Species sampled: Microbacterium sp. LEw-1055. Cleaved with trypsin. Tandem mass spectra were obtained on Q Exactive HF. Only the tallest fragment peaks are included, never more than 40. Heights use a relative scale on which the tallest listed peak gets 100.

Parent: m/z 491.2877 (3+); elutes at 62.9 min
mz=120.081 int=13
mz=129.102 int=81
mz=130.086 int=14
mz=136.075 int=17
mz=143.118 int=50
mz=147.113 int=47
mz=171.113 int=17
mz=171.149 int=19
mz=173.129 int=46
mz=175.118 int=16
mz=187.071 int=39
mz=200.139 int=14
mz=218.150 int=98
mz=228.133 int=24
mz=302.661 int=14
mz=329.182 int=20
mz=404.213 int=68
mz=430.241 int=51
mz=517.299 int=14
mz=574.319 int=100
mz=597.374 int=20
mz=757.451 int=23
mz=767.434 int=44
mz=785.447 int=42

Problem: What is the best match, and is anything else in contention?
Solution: VVRELTSLGLGEAK
P(correct): 99%

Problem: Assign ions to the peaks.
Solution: 147.113 y1, 218.150 y2, 404.213 y4, 517.299 y5, 574.319 y6, 597.374 b5, 785.447 b7, 129.102 y1-18, 130.086 y1-17, 200.139 y2-18, 329.182 y3-18, 767.434 b7-18, 171.149 a2, 143.118 internal LG-28, 171.113 internal LG, 187.071 internal GE, 228.133 internal GLG

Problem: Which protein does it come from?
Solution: Large ribosomal subunit protein bL12 (rplL, A0A2T7WX13, Microbacterium testaceum), residues 79 to 92; number of other genes with the same peptide: 1.